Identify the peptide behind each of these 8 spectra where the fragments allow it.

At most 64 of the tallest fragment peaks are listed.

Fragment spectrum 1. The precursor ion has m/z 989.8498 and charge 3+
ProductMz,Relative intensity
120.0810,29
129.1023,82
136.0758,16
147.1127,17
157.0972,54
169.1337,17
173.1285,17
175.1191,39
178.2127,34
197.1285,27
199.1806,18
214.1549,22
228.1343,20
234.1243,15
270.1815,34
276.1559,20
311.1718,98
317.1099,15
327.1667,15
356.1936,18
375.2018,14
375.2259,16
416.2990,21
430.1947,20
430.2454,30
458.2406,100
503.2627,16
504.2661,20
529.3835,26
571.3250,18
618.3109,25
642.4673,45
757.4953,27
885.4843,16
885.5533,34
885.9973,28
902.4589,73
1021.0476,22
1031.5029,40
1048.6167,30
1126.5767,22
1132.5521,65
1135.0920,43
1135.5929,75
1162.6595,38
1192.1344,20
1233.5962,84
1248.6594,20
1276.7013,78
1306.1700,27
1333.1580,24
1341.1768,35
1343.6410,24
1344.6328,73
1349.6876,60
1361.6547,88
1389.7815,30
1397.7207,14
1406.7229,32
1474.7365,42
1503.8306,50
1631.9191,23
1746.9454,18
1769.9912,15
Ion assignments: 175.1191 = y1+ +R, 416.2990 = y3+ +IK, 529.3835 = y4+ +I, 642.4673 = y5+ +I, 757.4953 = y6+ +D, 885.5533 = y7+ +Q, 1048.6167 = y8+ +Y, 1162.6595 = y9+ +N, 1276.7013 = y10+ +N, 1389.7815 = y11+ +I, 1503.8306 = y12+ +N, 1631.9191 = y13+ +K, 1746.9454 = y14+ +D, 1021.0476 = y16++ +FF, 1135.0920 = y18++ +NN, 1248.6594 = y20++ +NI, 1306.1700 = y21++ +D, 1349.6876 = y22++ +S, 1126.5767 = y18-NH3++, 1341.1768 = y22-NH3++, 1397.7207 = y23-NH3++, 317.1099 = SDN internal, 430.1947 = ISDN internal, 120.0810 = imm F, 136.0758 = imm Y, 1135.5929 = y18++ isotope
Best match: [Acetyl]-LISDNINNFFDKNINNYQDIIIKR selected as M+1, 0.95

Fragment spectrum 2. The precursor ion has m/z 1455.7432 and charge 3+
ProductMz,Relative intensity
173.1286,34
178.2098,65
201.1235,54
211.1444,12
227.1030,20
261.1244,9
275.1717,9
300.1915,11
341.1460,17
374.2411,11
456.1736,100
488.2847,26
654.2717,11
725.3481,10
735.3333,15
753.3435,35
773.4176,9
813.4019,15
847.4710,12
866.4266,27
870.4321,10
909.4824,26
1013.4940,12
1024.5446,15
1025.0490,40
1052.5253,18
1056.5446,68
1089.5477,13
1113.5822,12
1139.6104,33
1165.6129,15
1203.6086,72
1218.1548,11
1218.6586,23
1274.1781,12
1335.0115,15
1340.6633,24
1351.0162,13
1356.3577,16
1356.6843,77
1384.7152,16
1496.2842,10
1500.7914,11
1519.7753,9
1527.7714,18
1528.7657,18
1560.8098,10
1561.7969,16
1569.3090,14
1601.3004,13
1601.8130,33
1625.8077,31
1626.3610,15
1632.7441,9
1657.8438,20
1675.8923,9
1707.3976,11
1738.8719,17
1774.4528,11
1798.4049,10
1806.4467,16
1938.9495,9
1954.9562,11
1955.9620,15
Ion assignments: no assignments
Best match: unidentified

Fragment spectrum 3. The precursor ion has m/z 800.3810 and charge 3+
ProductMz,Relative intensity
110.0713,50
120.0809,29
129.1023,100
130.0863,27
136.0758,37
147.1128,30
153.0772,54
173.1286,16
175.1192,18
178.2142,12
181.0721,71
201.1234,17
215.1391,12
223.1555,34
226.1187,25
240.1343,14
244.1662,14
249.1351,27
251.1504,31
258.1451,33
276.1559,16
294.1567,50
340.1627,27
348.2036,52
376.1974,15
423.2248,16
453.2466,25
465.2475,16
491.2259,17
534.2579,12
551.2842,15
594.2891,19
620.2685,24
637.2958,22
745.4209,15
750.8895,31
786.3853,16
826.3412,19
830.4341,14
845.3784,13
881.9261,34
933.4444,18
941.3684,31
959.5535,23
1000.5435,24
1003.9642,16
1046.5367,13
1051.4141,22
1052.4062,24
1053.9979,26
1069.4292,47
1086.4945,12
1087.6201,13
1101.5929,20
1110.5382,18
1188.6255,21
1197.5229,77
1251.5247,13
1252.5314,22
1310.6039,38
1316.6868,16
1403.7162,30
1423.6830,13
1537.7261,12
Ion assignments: 147.1128 = y1+ +K, 276.1559 = y2+ +E, 423.2248 = y3+ +F, 551.2842 = y4+ +Q, 826.3412 = y6+ +C[Carbamidomethyl]D, 941.3684 = y7+ +N[Deamidated], 1069.4292 = y8+ +Q, 1197.5229 = y9+ +K, 1310.6039 = y10+ +I, 1423.6830 = y11+ +L, 1537.7261 = y12+ +N, 881.9261 = y14++ +PQ, 1003.9642 = y16++ +DE, 129.1023 = y1-H2O+, 130.0863 = y1-NH3+, 258.1451 = y2-H2O+, 534.2579 = y4-NH3+, 1051.4141 = y8-H2O+, 1052.4062 = y8-NH3+, 340.1627 = PQN internal, 453.2466 = PQNL internal, 110.0713 = imm H, 120.0809 = imm F
Best match: [Acetyl]-HLVDEPQNLIKQN[Deamidated]C[Carbamidomethyl]DQFEK selected as M+1, 0.95

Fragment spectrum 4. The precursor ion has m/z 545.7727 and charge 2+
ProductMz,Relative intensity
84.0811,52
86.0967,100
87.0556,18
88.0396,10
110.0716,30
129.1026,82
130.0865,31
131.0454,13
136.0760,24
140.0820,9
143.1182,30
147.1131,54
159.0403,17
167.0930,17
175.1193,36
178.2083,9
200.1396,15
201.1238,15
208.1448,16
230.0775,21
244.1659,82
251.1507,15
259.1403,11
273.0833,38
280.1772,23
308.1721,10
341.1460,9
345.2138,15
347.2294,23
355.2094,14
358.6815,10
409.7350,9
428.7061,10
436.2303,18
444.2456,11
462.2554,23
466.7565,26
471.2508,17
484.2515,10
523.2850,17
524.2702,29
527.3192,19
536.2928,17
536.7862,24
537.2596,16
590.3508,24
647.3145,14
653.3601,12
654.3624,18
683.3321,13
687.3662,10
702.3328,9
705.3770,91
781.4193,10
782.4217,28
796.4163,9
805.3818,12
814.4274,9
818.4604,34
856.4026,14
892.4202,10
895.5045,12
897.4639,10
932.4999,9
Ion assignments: 147.1131 = y1+ +K, 347.2294 = y3+ +SL, 462.2554 = y4+ +D, 590.3508 = y5+ +K, 705.3770 = y6+ +D, 818.4604 = y7+ +I, 409.7350 = y7++, 932.4999 = y8+ +N, 466.7565 = y8++, 129.1026 = y1-H2O+, 130.0865 = y1-NH3+, 444.2456 = y4-H2O+, 687.3662 = y6-H2O+, 471.2508 = NIDK internal, 84.0811 = imm K-NH3, 86.0967 = imm L/I, 87.0556 = imm N, 88.0396 = imm D
Best match: [Acetyl]-DNIDKDSLK selected as M+1, 0.85

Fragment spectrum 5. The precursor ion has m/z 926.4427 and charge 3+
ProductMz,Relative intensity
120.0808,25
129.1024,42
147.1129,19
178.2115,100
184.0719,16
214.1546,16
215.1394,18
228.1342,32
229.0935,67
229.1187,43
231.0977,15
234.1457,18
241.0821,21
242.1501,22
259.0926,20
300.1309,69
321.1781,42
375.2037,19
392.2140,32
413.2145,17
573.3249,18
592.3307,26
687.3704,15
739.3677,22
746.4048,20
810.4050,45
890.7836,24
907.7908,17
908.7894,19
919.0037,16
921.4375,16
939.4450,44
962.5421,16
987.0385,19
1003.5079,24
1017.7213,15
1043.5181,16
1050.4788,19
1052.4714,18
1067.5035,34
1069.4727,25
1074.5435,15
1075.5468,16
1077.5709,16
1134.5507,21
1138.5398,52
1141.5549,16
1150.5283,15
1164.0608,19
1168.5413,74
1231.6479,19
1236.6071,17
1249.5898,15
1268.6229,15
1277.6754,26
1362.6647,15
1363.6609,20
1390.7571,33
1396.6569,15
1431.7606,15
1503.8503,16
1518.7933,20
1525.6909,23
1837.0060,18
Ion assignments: 147.1129 = y1+ +K, 234.1457 = y2+ +S, 321.1781 = y3+ +S, 392.2140 = y4+ +A, 592.3307 = y6+ +SL, 739.3677 = y7+ +M[Oxidation], 810.4050 = y8+ +A, 939.4450 = y9+ +E, 1067.5035 = y10+ +Q, 1138.5398 = y11+ +A, 1069.4727 = b10+, 1168.5413 = b11+ +V, 1396.6569 = b13+ +VE, 1525.6909 = b14+ +E, 129.1024 = y1-H2O+, 746.4048 = y8-CH4SO+, 921.4375 = y9-H2O+, 1003.5079 = y10-CH4SO+, 1050.4788 = y10-NH3+, 1074.5435 = y11-CH4SO+, 1362.6647 = y13-H2O+, 1150.5283 = b11-H2O+, 1249.5898 = b12-H2O+, 120.0808 = imm F, 1075.5468 = y11-CH4SO+ isotope, 1363.6609 = y13-H2O+ isotope
Best match: LGTVM[Oxidation]FEMSGVVEELAQEAM[Oxidation]SLASSK selected as M+1, 0.65; LGTVMFEM[Oxidation]SGVVEELAQEAM[Oxidation]SLASSK selected as M+1, 0.30

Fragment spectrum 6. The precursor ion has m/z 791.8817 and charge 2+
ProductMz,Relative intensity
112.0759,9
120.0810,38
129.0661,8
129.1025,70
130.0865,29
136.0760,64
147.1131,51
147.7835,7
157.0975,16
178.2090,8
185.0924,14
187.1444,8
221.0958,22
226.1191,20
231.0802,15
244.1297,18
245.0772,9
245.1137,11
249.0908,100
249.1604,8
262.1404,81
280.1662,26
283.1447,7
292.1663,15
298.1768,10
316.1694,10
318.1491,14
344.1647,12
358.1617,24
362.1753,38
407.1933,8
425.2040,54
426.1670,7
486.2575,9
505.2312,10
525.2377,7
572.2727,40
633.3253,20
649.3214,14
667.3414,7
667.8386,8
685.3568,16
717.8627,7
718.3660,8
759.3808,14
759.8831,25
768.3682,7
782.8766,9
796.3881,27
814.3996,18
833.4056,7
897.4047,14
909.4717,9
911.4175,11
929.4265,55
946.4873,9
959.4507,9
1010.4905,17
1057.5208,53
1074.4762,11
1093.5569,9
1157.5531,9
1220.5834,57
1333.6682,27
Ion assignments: 147.1131 = y1+ +K, 262.1404 = y2+ +D, 425.2040 = y3+ +Y, 572.2727 = y4+ +F, 685.3568 = y5+ +L, 814.3996 = y6+ +E, 929.4265 = y7+ +D, 1057.5208 = y8+ +K, 1220.5834 = y9+ +Y, 1333.6682 = y10+ +L, 667.3414 = y10++, 717.8627 = y11++ +T, 249.0908 = b2+ +M[Oxidation]T, 362.1753 = b3+ +L, 525.2377 = b4+ +Y, 768.3682 = b6+ +KD, 897.4047 = b7+ +E, 1010.4905 = b8+ +L, 1157.5531 = b9+ +F, 129.1025 = y1-H2O+, 130.0865 = y1-NH3+, 244.1297 = y2-H2O+, 245.1137 = y2-NH3+, 407.1933 = y3-H2O+, 796.3881 = y6-H2O+, 911.4175 = y7-H2O+, 185.0924 = b2-CH4SO+, 231.0802 = b2-H2O+, 298.1768 = b3-CH4SO+, 344.1647 = b3-H2O+, 833.4056 = b7-CH4SO+, 946.4873 = b8-CH4SO+, 1093.5569 = b9-CH4SO+, 221.0958 = a2+, 759.3808 = precursor-CH4SO++, 245.0772 = DE internal, 292.1663 = YK internal, 358.1617 = DEL internal, 426.1670 = FYD internal, 486.2575 = KDEL internal, 505.2312 = DELF internal, 120.0810 = imm F, 136.0760 = imm Y, 667.8386 = y10++ isotope, 718.3660 = y11++ isotope, 759.8831 = precursor-CH4SO++ isotope
Best match: M[Oxidation]TLYKDELFYDK selected as M+1, 0.99

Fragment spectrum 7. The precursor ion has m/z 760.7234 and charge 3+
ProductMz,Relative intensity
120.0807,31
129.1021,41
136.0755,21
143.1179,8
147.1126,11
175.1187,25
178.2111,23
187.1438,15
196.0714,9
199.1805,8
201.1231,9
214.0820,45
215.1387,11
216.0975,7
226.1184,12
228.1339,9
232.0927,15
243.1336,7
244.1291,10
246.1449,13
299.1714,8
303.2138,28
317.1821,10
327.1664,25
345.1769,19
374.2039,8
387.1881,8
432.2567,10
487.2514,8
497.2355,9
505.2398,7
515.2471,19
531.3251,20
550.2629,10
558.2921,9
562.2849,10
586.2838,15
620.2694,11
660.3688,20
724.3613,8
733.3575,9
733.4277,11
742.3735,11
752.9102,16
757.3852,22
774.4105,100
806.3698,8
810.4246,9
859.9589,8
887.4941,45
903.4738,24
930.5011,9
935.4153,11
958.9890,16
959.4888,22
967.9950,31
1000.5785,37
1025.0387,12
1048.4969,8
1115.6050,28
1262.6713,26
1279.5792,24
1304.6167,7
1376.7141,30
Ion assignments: no assignments
Best match: unidentified

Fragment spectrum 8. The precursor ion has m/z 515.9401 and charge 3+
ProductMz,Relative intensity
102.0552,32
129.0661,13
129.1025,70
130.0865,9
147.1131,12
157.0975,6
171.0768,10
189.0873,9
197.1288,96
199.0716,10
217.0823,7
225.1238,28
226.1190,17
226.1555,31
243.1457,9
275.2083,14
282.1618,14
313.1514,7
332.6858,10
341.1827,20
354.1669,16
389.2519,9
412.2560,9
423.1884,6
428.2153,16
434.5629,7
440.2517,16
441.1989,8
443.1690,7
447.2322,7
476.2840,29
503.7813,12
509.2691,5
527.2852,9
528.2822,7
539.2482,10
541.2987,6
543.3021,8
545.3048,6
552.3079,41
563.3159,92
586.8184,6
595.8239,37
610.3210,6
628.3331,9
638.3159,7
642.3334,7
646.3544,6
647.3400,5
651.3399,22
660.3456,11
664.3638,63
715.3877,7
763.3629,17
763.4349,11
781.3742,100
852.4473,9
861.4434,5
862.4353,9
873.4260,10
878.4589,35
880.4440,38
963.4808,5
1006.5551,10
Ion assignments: 147.1131 = y1+ +K, 275.2083 = y2+ +K, 389.2519 = y3+ +N, 476.2840 = y4+ +S, 563.3159 = y5+ +S, 282.1618 = y5++, 664.3638 = y6+ +T, 332.6858 = y6++, 763.4349 = y7+ +V, 878.4589 = y8+ +D, 1006.5551 = y9+ +K, 503.7813 = y9++, 552.3079 = y10++ +P, 595.8239 = y11++ +S, 660.3456 = y12++ +E, 225.1238 = b2+ +[Glu->pyro-Glu]-EI, 354.1669 = b3+ +E, 441.1989 = b4+ +S, 781.3742 = b7+ +PKD, 880.4440 = b8+ +V, 129.1025 = y1-H2O+, 130.0865 = y1-NH3+, 545.3048 = y5-H2O+, 646.3544 = y6-H2O+, 647.3400 = y6-NH3+, 543.3021 = y10-H2O++, 586.8184 = y11-H2O++, 651.3399 = y12-H2O++, 423.1884 = b4-H2O+, 763.3629 = b7-H2O+, 862.4353 = b8-H2O+, 963.4808 = b9-H2O+, 197.1288 = a2+, 852.4473 = a8+, 509.2691 = precursor-H2O+++, 171.0768 = TS-H2O internal, 189.0873 = TS internal, 199.0716 = ES-H2O internal, 217.0823 = ES internal, 226.1555 = PK internal, 243.1457 = NK internal, 341.1827 = PKD internal, 428.2153 = SPKD internal, 440.2517 = PKDV internal, 541.2987 = PKDVT internal, 628.3331 = PKDVTS internal, 102.0552 = imm E
Best match: [Glu->pyro-Glu]-EIESPKDVTSSNKK selected as M+2, 0.99

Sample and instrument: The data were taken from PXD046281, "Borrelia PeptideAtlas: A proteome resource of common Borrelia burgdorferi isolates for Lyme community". Biological source: Borreliella burgdorferi.